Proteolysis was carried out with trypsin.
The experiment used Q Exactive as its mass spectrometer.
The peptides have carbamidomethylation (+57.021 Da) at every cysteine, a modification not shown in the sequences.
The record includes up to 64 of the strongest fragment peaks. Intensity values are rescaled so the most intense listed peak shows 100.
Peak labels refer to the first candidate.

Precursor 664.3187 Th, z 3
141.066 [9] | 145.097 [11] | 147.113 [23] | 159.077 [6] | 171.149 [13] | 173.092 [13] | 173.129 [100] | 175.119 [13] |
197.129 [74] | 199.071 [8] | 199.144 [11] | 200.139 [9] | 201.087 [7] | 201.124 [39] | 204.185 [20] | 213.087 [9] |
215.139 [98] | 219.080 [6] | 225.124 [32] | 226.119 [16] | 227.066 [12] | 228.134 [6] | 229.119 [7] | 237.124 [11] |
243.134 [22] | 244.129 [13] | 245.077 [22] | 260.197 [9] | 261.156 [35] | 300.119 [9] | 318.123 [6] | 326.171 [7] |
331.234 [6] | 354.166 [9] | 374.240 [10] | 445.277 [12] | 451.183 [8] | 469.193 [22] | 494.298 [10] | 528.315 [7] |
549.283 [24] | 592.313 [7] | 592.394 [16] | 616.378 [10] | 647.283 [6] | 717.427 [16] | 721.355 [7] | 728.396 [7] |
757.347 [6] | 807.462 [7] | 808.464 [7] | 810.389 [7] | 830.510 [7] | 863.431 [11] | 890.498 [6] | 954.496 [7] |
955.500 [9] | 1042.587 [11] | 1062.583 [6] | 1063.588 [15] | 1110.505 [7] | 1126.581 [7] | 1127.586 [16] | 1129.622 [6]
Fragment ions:
m/z 147.113: y1
m/z 261.156: y2
m/z 374.240: y3
m/z 445.277: y4
m/z 592.313: y5
m/z 721.355: y6
m/z 863.431: y8
m/z 810.389: y15++
m/z 243.134: b2
m/z 244.129: y2-NH3
m/z 528.315: y5-CH4SO
m/z 728.396: y7-CH4SO
m/z 225.124: b2-H2O
m/z 354.166: b3-H2O
m/z 469.193: b4-H2O
m/z 1110.505: b10-H2O
m/z 215.139: a2
Peptide: ELEDAVDRAEAAEM[Oxidation]ALNK
Confidence: almost certain
Mods: oxidation on M14 | Molecular formula: C81H135N23O33S | Calculated mass: 1989.9313 Da | Mass error: +1.5 ppm | Matched intensity: 33% | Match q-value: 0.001 | Measured neutral mass: 1989.934 Da | Order taken from the database: E1-L2, D4-E10